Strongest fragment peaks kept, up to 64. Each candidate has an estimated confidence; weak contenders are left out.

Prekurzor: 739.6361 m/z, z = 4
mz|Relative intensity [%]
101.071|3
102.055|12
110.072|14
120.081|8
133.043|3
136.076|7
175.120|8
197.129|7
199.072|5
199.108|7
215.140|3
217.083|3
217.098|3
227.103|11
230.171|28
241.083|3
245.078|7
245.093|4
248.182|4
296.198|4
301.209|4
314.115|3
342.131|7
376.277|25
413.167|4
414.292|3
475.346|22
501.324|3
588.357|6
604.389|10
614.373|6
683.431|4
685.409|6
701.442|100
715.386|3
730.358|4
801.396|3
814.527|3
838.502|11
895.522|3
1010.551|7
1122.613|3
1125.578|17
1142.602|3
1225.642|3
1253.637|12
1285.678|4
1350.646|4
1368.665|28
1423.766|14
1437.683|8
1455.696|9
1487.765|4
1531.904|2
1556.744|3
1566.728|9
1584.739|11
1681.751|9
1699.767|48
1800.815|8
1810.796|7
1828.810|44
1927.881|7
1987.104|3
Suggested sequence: [TMT6plex]-ALSSLHGDDQDSEDEVLTIPEVK[TMT6plex] (prob. 99%)
Modifications: a TMT 6/10/11-plex tag on the N-terminus and a TMT 6/10/11-plex tag on K23 | Chemical formula: C121[13C]8H209N29[15N]2O47 | Monoisotopic mass: 2954.5126 Da | Mass error: +0.9 ppm | Share of listed intensity explained: 82% | Bonds covered: 20 of 22 | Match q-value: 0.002 | From protein: Cation-independent mannose-6-phosphate receptor (IGF2R, P11717) | Observed mass: 2954.515 Da
Peak identities: 376.277: y1 +K[TMT6plex] | 475.346: y2 +V | 604.389: y3 +E | 814.527: y5 +IP | 301.209: b1 +[TMT6plex]-A | 414.292: b2 +L | 501.324: b3 +S | 588.357: b4 +S | 701.442: b5 +L | 838.502: b6 +H | 895.522: b7 +G | 1010.551: b8 +D | 1125.578: b9 +D | 1253.637: b10 +Q | 1368.665: b11 +D | 1455.696: b12 +S | 1584.739: b13 +E | 1699.767: b14 +D | 1828.810: b15 +E | 1927.881: b16 +V | 683.431: b5-H2O | 1350.646: b11-H2O | 1437.683: b12-H2O | 1566.728: b13-H2O | 1681.751: b14-H2O | 1810.796: b15-H2O | 1225.642: a10 | 1556.744: a13 | 1800.815: a15 | 197.129: internal LT-H2O | 199.072: internal SE-H2O | 199.108: internal PE-CO | 215.140: internal LT | 217.083: internal SE | 227.103: internal PE | 245.078: internal ED | 101.071: imm(Q) | 102.055: imm(E) | 110.072: imm(H) | 230.171: whole tag

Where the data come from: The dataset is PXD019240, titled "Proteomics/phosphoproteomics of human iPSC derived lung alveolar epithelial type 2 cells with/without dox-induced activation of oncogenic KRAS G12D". The specimen is from Homo sapiens. Protease used: trypsin. Instrument of acquisition: Q Exactive HF-X. Fragment m/z values are singly charged equivalents where a charge could be assigned, and as recorded otherwise.